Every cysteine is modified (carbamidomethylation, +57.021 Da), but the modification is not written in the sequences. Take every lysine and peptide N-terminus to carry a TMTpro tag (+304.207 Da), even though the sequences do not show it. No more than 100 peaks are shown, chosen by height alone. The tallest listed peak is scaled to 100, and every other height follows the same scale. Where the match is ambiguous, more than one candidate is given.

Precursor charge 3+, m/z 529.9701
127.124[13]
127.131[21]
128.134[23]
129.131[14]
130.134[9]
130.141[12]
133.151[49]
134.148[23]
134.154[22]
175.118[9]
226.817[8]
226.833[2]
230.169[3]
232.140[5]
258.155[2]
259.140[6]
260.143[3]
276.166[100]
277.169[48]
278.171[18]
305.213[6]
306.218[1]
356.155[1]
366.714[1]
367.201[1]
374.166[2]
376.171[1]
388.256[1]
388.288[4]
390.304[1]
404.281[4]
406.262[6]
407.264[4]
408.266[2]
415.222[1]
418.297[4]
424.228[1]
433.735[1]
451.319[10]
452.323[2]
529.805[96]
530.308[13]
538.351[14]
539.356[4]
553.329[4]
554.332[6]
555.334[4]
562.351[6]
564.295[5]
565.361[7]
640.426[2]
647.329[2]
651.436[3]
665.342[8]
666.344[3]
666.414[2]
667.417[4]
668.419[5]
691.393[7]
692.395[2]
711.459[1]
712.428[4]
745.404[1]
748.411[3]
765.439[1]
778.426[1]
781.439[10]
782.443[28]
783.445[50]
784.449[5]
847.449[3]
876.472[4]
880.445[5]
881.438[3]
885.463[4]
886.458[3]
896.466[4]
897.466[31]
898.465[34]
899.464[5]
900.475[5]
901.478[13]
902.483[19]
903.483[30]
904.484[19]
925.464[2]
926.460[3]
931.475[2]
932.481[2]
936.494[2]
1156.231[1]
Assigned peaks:
451.319,y1+
565.361,y2+
712.428,y3+
418.297,b1+
562.351,b3+
691.393,b4+
748.411,b5+
876.472,b6+
390.304,a1+
305.213,tag ion
127.124,reporter ion
127.131,reporter ion
128.134,reporter ion
129.131,reporter ion
130.134,reporter ion
130.141,reporter ion
133.151,reporter ion
134.148,reporter ion
134.154,reporter ion
306.218,tag ion M+1
452.323,y1+ M+1
692.395,b4+ M+1
Best match: LSGEGQFNK, 90%
Elemental formula: C58[13C]14H116N14[15N]4O21 | Bond coverage: 7 of 8 | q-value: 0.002 | Source protein: Lipopolysaccharide biosynthesis protein (rffA, Q6MLY2) | Position in protein: 27-35 | Observed mass: 1586.888 Da | Order not shown by the fragments: S2-G3

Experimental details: The sample was sourced from Bdellovibrio bacteriovorus HD100. Recorded for this sample: strain: HD100 and K-12 MG1655; material: cell pellet; genotype: wild type; medium: Ca/HEPES buffer. Enzymatic digestion was performed using trypsin. Tandem mass spectra were obtained on Orbitrap Fusion Lumos.